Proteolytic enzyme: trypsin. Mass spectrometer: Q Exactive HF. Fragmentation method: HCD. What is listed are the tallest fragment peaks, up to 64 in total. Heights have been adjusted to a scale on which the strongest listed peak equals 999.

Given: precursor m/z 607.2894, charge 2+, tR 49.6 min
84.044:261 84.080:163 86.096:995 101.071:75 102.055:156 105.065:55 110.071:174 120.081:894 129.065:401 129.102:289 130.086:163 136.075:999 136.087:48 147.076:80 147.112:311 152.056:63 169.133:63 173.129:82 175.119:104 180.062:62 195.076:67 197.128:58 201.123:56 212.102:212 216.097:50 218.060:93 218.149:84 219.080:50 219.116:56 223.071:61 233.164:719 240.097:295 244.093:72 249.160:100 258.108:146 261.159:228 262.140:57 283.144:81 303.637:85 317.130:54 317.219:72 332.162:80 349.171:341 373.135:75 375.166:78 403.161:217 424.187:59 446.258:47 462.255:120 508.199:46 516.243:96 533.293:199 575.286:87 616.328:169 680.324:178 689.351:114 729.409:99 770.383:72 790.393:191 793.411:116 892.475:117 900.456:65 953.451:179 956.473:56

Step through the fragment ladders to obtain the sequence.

Precursor (2+) at m/z 607.2894: neutral mass 1212.564 Da.

y ladder, starting at 19.018 for water plus a proton, read from the C-terminus:
y1 147.112: +128.094 = K
y2 262.140: +115.028 = D
y3 349.171: +87.031 = S
y4 462.255: +113.084 = L/I
y5 533.293: +71.038 = A
y6 680.324: +147.031 = M(+15.99)
y7 793.411: +113.087 = L/I
y8 956.473: +163.062 = Y
From the last y ion to the whole peptide (MH+): 257.10 = a gap consistent with A + W, or C(+57.02) + P, or E + Q

Combined: <257.10>YLM[+15.9949]ALSDK. These steps give only the mass of each gap. I and L are not distinguished.

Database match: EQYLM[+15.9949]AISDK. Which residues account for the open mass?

257.10: EQ, 257.101 by calculation
Peptide mass: 1212.570 Da (calculated).

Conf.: high, 99%
Peak identities: 147.112 y1 +K, 262.140 y2 +D, 349.171 y3 +S, 462.255 y4 +I, 533.293 y5 +A, 680.324 y6 +M[+15.9949], 793.411 y7 +L, 956.473 y8 +Y, 258.108 b2 +EQ, 129.102 y1-H2O, 130.086 y1-NH3, 616.328 y6-CH4SO, 729.409 y7-CH4SO, 892.475 y8-CH4SO, 240.097 b2-H2O, 403.161 b3-H2O, 516.243 b4-H2O, 102.055 a1, 173.129 int. IS-CO, 201.123 int. IS, 219.080 int. M[+15.9949]A, 332.162 int. LM[+15.9949]A, 424.187 int. YLM[+15.9949], 84.044 imm E-H2O, 84.080 imm K-NH3, 86.096 imm L/I, 101.071 imm Q, 136.075 imm Y